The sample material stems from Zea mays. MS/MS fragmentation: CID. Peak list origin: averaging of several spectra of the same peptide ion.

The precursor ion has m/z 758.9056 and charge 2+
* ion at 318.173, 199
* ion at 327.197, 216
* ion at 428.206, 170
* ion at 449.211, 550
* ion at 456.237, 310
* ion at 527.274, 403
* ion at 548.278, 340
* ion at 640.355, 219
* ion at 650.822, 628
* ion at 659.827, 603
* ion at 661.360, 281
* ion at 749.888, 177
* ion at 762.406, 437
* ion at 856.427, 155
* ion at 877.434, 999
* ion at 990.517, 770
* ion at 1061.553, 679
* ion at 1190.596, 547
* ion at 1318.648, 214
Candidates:
* VVQEALDTLVMGNK 0.99
Monoisotopic mass: 1515.7967 Da; Backbone bonds with an ion: 10 of 13; Stretches of unproven order: G12-K14
Assigned peaks: y3 at 318.17, b3 at 327.20, internal VQEA at 428.21, y4 at 449.21, b4 at 456.24, b5 at 527.27, y5 at 548.28, b6 at 640.36, y12-18^2+ at 650.82, y12^2+ at 659.83, y6 at 661.36, parent-18^2+ at 749.89, y7 at 762.41, b8 at 856.43, y8 at 877.43, y9 at 990.52, y10 at 1061.55, y11 at 1190.60, y12 at 1318.65